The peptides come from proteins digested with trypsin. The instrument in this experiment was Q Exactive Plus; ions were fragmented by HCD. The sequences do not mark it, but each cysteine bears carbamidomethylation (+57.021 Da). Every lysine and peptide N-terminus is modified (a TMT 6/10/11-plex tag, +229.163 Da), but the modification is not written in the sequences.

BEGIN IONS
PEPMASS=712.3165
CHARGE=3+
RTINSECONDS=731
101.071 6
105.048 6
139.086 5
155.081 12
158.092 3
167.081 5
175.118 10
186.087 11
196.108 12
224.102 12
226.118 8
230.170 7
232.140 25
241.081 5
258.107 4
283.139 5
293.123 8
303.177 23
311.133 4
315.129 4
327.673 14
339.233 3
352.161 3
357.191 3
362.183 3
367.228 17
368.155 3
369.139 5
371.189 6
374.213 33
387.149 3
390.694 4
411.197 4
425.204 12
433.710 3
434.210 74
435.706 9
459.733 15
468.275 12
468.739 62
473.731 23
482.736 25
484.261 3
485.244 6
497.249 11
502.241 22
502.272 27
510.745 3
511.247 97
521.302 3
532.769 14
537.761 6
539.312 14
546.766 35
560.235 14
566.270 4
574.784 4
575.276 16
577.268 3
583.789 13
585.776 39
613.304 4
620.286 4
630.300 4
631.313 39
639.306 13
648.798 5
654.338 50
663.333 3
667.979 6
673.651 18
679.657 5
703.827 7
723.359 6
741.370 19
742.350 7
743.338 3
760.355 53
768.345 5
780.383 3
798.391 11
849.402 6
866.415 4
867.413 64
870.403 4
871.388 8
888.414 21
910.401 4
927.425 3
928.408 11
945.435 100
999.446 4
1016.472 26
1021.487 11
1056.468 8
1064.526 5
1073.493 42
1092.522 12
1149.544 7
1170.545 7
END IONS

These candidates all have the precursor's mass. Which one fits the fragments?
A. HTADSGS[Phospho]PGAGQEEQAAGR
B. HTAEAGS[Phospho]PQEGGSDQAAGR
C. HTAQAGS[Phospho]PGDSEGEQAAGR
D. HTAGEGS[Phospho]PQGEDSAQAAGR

A = HTADSGS[Phospho]PGAGQEEQAAGR. Ion types: b and y; matched: 22 for A, 8 for B, 9 for C and 8 for D.

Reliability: 0.99
Ion assignments:
m/z 101.07: imm Q
m/z 155.08: PG internal
m/z 158.09: y1-NH3
m/z 175.12: y1
m/z 186.09: GQ internal
m/z 226.12: PGA internal
m/z 230.17: tag ion
m/z 232.14: y2
m/z 258.11: QE internal
m/z 283.14: PGAG internal
m/z 303.18: y3
m/z 315.13: GQE internal
m/z 327.67: b4^2+
m/z 339.23: a1
m/z 357.19: y4-NH3
m/z 362.18: b5-H2O^2+
m/z 367.23: b1
m/z 369.14: QEE-H2O internal
m/z 371.19: b5^2+
m/z 374.21: y4
m/z 387.15: QEE internal
m/z 390.69: b6-H2O^2+
m/z 411.20: PGAGQ internal
m/z 434.21: b7-H3PO4^2+
m/z 435.71: y8-H2O^2+
m/z 468.28: b2
m/z 482.74: b8-H3PO4^2+
m/z 485.24: y5-NH3
m/z 502.27: y5
m/z 511.25: b9-H3PO4^2+
m/z 521.30: b3-H2O
m/z 539.31: b3
m/z 546.77: b10-H3PO4^2+
m/z 560.24: b9^2+
m/z 575.28: b11-H3PO4^2+
m/z 577.27: y12-NH3^2+
m/z 585.78: y12^2+
m/z 613.30: y6-H2O
m/z 620.29: y13-H3PO4^2+
m/z 631.31: y6
m/z 639.31: b12-H3PO4^2+
m/z 648.80: y14-H3PO4^2+
m/z 654.34: b4
m/z 679.66: parent-H3PO4^3+
m/z 703.83: b13-H3PO4^2+
m/z 723.36: b5-H2O
m/z 741.37: b5
m/z 742.35: y7-H2O
m/z 760.36: y7
m/z 768.35: b14-H3PO4^2+
m/z 780.38: b6-H2O
m/z 798.39: b6
m/z 867.41: b7-H3PO4
m/z 870.40: y8-H2O
m/z 871.39: y8-NH3
m/z 888.41: y8
m/z 927.43: y9-H2O
m/z 928.41: y9-NH3
m/z 945.44: y9
m/z 999.45: y10-NH3
m/z 1016.47: y10
m/z 1021.49: b9-H3PO4
m/z 1056.47: y11-NH3
m/z 1073.49: y11
m/z 1092.52: b10-H3PO4
m/z 1149.54: b11-H3PO4
m/z 1170.55: y12